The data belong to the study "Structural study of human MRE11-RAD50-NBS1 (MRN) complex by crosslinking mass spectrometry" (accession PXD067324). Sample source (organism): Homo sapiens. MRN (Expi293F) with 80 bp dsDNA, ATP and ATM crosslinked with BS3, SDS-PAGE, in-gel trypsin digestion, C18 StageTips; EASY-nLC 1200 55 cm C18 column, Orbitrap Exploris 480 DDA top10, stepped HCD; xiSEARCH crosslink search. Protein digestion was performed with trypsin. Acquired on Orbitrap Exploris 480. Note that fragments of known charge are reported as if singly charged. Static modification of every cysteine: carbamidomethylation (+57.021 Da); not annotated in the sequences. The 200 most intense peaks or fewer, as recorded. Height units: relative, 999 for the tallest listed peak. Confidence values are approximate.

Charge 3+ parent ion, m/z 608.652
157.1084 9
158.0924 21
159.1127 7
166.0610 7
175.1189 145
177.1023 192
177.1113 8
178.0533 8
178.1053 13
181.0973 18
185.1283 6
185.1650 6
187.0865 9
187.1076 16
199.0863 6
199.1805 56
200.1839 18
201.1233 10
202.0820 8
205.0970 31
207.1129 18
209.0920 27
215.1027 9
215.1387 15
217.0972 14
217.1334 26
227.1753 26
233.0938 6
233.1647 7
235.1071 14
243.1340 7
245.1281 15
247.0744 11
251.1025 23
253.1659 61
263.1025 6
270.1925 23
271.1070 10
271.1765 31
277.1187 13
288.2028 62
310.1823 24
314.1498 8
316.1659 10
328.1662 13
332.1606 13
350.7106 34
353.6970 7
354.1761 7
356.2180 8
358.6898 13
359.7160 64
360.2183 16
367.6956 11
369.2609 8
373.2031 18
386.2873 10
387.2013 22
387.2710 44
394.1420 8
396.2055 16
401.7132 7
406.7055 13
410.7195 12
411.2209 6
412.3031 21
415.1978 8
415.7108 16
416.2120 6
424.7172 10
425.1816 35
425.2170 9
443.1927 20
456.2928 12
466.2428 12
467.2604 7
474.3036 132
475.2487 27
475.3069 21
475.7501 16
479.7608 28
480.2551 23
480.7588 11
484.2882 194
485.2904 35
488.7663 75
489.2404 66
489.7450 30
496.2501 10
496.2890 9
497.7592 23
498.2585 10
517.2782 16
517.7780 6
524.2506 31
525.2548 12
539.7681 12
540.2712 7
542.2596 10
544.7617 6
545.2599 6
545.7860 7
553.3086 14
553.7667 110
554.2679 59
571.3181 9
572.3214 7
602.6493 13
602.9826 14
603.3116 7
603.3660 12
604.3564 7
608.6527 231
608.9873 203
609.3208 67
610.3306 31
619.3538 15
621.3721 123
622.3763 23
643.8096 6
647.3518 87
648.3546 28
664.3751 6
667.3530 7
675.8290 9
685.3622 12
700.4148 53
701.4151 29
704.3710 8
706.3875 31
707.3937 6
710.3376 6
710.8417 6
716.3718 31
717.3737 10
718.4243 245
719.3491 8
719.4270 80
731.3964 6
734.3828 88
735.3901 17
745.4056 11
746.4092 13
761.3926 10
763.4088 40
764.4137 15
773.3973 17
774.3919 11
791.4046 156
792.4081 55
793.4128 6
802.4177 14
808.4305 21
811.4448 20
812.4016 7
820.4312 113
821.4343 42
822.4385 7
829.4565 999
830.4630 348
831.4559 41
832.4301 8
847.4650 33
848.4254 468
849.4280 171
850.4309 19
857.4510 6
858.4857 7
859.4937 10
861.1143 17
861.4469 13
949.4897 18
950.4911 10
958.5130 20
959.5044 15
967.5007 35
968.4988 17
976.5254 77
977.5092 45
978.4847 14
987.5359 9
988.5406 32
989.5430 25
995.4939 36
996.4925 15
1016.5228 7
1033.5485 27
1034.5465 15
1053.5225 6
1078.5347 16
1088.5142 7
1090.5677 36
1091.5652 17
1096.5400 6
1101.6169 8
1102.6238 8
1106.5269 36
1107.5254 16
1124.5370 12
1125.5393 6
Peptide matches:
1) LRVDYSGGFE(-h2o)PFSVLR [0.90]
Modifications: dehydration on E10; Chemical formula: C85H126N22O23; Share of listed intensity explained: 84%; Backbone bonds with an ion: 14 of 15; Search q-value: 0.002; Protein: Double-strand break repair protein MRE11 (MRE11, P49959); Neutral mass: 1822.934 Da
What each peak is: 175.1189 = y1, 288.2028 = y2, 387.2710 = y3, 474.3036 = y4, 621.3721 = y5, 718.4243 = y6, 359.7160 = y6++, 829.4565 = y7, 976.5254 = y8, 488.7663 = y8++, 1033.5485 = y9, 517.2782 = y9++, 1090.5677 = y10, 545.7860 = y10++, 270.1925 = b2, 369.2609 = b3, 484.2882 = b4, 647.3518 = b5, 734.3828 = b6, 367.6956 = b6++, 791.4046 = b7, 396.2055 = b7++, 848.4254 = b8, 424.7172 = b8++, 995.4939 = b9, 1106.5269 = b10, 553.7667 = b10++, 675.8290 = b12++, 719.3491 = b13++, 157.1084 = y1-H2O, 158.0924 = y1-NH3, 271.1765 = y2-NH3, 456.2928 = y4-H2O, 603.3660 = y5-H2O, 700.4148 = y6-H2O, 350.7106 = y6-H2O++, 811.4448 = y7-H2O, 958.5130 = y8-H2O, 959.5044 = y8-NH3, 479.7608 = y8-H2O++, 480.2551 = y8-NH3++, 1016.5228 = y9-NH3, 253.1659 = b2-NH3, 467.2604 = b4-NH3, 716.3718 = b6-H2O, 358.6898 = b6-H2O++, 773.3973 = b7-H2O, 387.2013 = b7-H2O++, 415.7108 = b8-H2O++, 489.2404 = b9-H2O++, 1088.5142 = b10-H2O, 544.7617 = b10-H2O++, 710.3376 = b13-H2O++, 619.3538 = a5, 706.3875 = a6, 763.4088 = a7, 820.4312 = a8, 967.5007 = a9, 1078.5347 = a10, 602.6493 = precursor-H2O+++, 608.6527 = precursor+++, 159.1127 = int. SV-CO, 177.1023 = int. GF-CO, 181.0973 = int. E(-h2o)P-CO, 187.1076 = int. SV, 202.0820 = int. SGG, 205.0970 = int. GF, 207.1129 = int. FS-CO, 209.0920 = int. E(-h2o)P, 215.1027 = int. VD, 217.0972 = int. FS-H2O, 217.1334 = int. PF-CO, 233.0938 = int. YS-H2O, 235.1071 = int. FS, 245.1281 = int. PF, 251.1025 = int. YS, 314.1498 = int. PFS-H2O, 332.1606 = int. PFS, 443.1927 = int. E(-h2o)PFS, 178.1053 = int. GF-CO isotope, 360.2183 = y6++ isotope, 416.2120 = b8-H2O++ isotope, 425.2170 = b8++ isotope, 475.3069 = y4 isotope, 480.7588 = y8-NH3++ isotope, 485.2904 = b4 isotope, 489.7450 = b9-H2O++ isotope, 517.7780 = y9++ isotope, 545.2599 = b10-H2O++ isotope, 554.2679 = b10++ isotope, 602.9826 = precursor-H2O+++ isotope, 603.3116 = precursor-H2O+++ 2nd isotope, 608.9873 = precursor+++ isotope, 609.3208 = precursor+++ 2nd isotope, 622.3763 = y5 isotope, 648.3546 = b5 isotope, 701.4151 = y6-H2O isotope, 707.3937 = a6 isotope, 710.8417 = b13-H2O++ isotope, 717.3737 = b6-H2O isotope, 719.4270 = y6 isotope, 735.3901 = b6 isotope, 764.4137 = a7 isotope, 792.4081 = b7 isotope, 793.4128 = b7 2nd isotope, 821.4343 = a8 isotope, 822.4385 = a8 2nd isotope, 830.4630 = y7 isotope, 849.4280 = b8 isotope, 850.4309 = b8 2nd isotope, 968.4988 = a9 isotope, 996.4925 = b9 isotope, 1034.5465 = y9 isotope, 1091.5652 = y10 isotope, 1107.5254 = b10 isotope